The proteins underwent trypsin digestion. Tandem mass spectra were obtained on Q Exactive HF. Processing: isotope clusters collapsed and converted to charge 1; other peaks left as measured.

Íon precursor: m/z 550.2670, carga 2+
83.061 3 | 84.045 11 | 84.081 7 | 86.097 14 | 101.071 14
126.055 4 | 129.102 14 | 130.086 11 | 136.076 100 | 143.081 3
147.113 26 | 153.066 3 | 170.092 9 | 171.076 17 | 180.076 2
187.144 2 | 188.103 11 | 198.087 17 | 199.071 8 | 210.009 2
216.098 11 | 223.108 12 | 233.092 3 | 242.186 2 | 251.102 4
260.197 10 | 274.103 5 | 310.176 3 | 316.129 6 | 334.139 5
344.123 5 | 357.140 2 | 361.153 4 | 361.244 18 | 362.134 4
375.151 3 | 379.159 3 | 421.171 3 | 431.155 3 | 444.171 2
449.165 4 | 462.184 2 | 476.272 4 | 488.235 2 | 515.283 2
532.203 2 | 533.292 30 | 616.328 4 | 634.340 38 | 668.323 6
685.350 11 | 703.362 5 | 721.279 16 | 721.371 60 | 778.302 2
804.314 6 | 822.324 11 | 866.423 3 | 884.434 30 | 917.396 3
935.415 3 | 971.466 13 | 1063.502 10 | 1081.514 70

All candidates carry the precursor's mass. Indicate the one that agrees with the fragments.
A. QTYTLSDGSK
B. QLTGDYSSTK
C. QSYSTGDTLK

Answer: C
Matches (b and y ions) = 2 for A, 2 for B and 11 for C.

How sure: 0.99
Peak assignments: {"84.045": "Imm-Q-NH3", "84.081": "Imm-K-NH3", "86.097": "Imm-L/I", "101.071": "a1", "129.102": "y1-H2O", "130.086": "y1-NH3", "136.076": "Imm-Y", "147.113": "y1", "188.103": "a2", "198.087": "b2-H2O", "199.071": "b2-NH3", "216.098": "b2", "223.108": "int(SY-CO)", "233.092": "int(SY-H2O)", "242.186": "y2-H2O", "251.102": "int(SY)", "260.197": "y2", "274.103": "int(TGD)", "361.153": "b3-H2O", "361.244": "y3", "362.134": "b3-NH3", "375.151": "int(TGDT)", "379.159": "b3", "449.165": "b4-NH3", "476.272": "y4", "515.283": "y5-H2O", "533.292": "y5", "616.328": "y6-H2O", "634.340": "y6", "703.362": "y7-H2O", "721.279": "b7-H2O", "721.371": "y7", "822.324": "b8-H2O", "866.423": "y8-H2O", "884.434": "y8", "935.415": "b9-H2O", "971.466": "y9"}